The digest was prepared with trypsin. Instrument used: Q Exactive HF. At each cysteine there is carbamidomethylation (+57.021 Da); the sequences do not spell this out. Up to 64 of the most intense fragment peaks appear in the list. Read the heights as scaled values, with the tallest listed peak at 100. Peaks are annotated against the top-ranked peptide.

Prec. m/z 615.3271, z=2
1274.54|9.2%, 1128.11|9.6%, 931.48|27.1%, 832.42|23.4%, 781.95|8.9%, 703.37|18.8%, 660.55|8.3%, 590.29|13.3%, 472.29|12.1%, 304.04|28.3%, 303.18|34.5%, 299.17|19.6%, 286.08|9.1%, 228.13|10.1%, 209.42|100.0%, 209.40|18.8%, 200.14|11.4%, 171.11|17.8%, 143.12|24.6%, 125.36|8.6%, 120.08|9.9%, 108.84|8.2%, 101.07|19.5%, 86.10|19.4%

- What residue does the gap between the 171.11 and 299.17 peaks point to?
  A difference of 128.06 is observed; it matches glutamine (Q), residue mass 128.06.

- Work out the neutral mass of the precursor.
  M = (m/z − 1.00728) × 2 = 1228.640 Da.

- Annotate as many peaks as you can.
  303.18: y_2 +QR, 590.29: y_5 +TAD, 703.37: y_6 +L, 832.42: y_7 +E, 931.48: y_8 +V, 171.11: b_2 +AV, 299.17: b_3 +Q, 143.12: a_2, 200.14: int VQ-CO, 228.13: int VQ, 86.10: immonium L/I, 101.07: immonium Q

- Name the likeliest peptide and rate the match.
  AVQVELTADQR
Chance of being right: 0.99